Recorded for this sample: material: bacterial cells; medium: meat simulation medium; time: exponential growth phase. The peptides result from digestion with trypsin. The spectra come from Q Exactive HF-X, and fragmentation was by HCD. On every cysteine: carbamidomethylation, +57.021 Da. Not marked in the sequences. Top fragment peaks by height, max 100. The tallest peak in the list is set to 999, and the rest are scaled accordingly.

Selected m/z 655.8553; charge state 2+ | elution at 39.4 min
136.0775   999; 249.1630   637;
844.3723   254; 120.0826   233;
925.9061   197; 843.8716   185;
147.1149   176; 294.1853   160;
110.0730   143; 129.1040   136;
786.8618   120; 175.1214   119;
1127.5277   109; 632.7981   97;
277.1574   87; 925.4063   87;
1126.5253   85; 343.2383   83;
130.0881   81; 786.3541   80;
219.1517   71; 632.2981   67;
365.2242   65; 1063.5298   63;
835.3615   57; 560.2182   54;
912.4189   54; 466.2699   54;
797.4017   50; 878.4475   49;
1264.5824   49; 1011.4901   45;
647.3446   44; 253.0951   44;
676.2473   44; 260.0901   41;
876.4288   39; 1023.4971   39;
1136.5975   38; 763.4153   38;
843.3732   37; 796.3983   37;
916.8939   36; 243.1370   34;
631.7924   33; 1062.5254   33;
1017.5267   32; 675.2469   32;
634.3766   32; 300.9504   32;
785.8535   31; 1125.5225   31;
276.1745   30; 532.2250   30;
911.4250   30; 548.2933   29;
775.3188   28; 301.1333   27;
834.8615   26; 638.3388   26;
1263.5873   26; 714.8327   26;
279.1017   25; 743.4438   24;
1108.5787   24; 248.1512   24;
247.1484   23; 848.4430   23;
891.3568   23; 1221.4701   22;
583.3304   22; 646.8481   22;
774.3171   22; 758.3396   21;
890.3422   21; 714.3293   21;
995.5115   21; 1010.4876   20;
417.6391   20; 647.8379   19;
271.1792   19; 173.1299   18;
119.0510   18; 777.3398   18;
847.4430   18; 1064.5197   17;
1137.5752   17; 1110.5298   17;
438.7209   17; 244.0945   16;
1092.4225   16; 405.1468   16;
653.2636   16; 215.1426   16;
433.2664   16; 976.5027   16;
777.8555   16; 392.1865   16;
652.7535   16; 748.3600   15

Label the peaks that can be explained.
175.1214  y1 +R
634.3766  y5
763.4153  y6 +E
878.4475  y7 +D
277.1574  b2 +YL
433.2664  b3 +R
548.2933  b4 +D
748.3600  b6 +EA
876.4288  b7 +Q
438.7209  b7 2+
1023.4971  b8 +F
1136.5975  b9 +I
271.1792  y2-NH3
1017.5267  y8-NH3
249.1630  a2
995.5115  a8
646.8481  precursor-H2O 2+
647.3446  precursor-NH3 2+
120.0826  immonium F
136.0775  immonium Y

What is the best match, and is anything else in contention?
YLRDEAQFIR
ID confidence: 0.99